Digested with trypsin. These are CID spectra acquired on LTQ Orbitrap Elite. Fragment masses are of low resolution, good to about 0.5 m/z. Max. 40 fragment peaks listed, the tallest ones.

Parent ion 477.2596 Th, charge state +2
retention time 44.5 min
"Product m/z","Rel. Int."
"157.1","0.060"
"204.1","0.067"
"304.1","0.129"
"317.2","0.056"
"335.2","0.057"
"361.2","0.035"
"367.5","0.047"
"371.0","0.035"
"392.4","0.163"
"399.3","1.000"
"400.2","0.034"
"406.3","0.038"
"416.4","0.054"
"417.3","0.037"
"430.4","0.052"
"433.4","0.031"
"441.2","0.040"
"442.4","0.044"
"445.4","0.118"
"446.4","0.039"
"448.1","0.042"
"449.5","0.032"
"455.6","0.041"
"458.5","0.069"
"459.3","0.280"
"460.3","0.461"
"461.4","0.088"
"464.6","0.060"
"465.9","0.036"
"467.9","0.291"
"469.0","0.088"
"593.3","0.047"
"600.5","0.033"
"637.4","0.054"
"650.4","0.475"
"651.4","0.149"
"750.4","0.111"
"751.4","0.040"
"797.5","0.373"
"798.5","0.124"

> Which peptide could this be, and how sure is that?
GVM[Oxidation]GYLLGK
Reliability: 99%

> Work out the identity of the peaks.
204.1  y2
317.2  y3
430.4  y4
593.3  y5
650.4  y6
797.5  y7
399.3  y7²⁺
157.1  b2
304.1  b3
361.2  b4
637.4  b6
750.4  b7
651.4  y6 13C
751.4  b7 13C
798.5  y7 13C